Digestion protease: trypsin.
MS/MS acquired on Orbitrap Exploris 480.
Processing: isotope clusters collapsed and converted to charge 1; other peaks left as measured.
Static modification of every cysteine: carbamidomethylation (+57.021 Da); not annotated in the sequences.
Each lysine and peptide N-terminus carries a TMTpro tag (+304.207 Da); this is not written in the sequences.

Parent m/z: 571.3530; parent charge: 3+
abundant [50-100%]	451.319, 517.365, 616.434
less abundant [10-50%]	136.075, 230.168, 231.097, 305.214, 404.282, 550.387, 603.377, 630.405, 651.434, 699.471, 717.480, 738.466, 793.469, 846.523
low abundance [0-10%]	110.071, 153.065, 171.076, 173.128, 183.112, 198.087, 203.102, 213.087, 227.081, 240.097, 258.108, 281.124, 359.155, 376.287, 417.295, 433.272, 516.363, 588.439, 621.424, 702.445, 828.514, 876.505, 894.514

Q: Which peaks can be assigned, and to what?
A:
int TE-CO 203.10
int TE-H2O 213.09
int TE 231.10
int EQ-H2O 240.10
int EQ 258.11
intact tag 305.21
int TEQ 359.16
a_1 376.29
b_1 404.28
y_1 451.32
b_2 517.37
y_2 550.39
a_3 588.44
b_3 616.43
y_3 651.43
b_4-H2O 699.47
b_4 717.48
y_4 738.47
b_5-H2O 828.51
b_5 846.52

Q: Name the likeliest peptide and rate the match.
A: VLVTEQSTVK [99%]

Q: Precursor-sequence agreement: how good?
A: That is an error of -0.3 ppm, since the calculated m/z is 571.3532.